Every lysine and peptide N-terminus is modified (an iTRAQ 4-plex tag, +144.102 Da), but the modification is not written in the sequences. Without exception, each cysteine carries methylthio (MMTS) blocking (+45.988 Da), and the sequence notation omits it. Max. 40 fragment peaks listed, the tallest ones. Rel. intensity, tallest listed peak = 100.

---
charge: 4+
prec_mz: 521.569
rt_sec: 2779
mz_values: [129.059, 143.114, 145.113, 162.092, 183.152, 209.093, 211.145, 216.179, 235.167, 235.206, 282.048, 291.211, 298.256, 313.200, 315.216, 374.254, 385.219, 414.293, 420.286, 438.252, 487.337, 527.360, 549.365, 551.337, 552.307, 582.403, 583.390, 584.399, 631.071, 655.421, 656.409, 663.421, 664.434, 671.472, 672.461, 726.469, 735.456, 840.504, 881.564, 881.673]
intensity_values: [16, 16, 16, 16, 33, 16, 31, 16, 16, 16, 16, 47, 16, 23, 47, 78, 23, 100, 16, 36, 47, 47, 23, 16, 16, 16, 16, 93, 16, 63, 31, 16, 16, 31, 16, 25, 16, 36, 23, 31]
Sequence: VAVLGAAGGIGQPLALLM[Oxidation]K
Match probability: 99%
PTMs: oxidation on M18
Chemical formula: C89[13C]6H167N23[15N]2O24S
Calculated monoisotopic mass: 2082.2479 Da
Explained intensity: 48%
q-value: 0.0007
Taxon: Corchorus olitorius
Order taken from the database: V1-A2, V3-L4, I10-L14, A15-L16
Peaks accounted for: 291.211 y1 | 438.252 y2 | 551.337 y3 | 735.456 y5 | 315.216 b2 | 527.360 b4 | 584.399 b5 | 655.421 b6 | 726.469 b7 | 840.504 b9 | 374.254 y2-CH4SO | 487.337 y3-CH4SO | 216.179 a1

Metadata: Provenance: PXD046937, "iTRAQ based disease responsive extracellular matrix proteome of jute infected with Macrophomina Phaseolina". The sample comes from Corchorus olitorius. The sample: run type: fraction series; material: seedling extracellular matrix; extract: CaCl2-extracted cell wall proteins; itraq mix: uninfected control (114), Macrophomina phaseolina infected 24 h (115), 48 h (116), 96 h (117); fraction: SCX fraction 2. The protein sample was treated with trypsin for digestion. The peptides were measured on TripleTOF 6600.